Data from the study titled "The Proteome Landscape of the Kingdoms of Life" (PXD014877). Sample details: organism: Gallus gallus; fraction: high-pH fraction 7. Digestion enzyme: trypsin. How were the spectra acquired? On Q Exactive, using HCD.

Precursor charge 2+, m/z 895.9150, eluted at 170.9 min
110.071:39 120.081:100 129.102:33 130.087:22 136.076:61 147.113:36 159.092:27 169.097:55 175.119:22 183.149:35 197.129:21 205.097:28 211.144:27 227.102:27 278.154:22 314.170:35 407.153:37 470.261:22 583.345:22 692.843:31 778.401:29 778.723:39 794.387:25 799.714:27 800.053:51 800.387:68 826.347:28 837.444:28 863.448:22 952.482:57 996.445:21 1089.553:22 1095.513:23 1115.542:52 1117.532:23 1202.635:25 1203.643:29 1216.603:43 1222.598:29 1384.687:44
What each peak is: 120.081 immonium F, 136.076 immonium Y, 952.482 y8, 169.097 internal-PA, 1115.542 y9, 1384.687 y12, 1216.603 y10, 407.153 b4, 147.113 y1, 129.102 y1-H2O, 692.843 y12 2+, 837.444 y7, 205.097 b2, 278.154 y2, 130.087 y1-NH3
Proposed sequence: FGSDPATYN(deam)GFLEIMK (very high, 98%)
Modified residues: deamidation on N9 | Calculated mass: 1789.8233 Da | Mass error: -4.4 ppm | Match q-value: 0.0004 | Order not fixed by the main ion series: F1-G2, S3-D4, P5-A6, G10-I14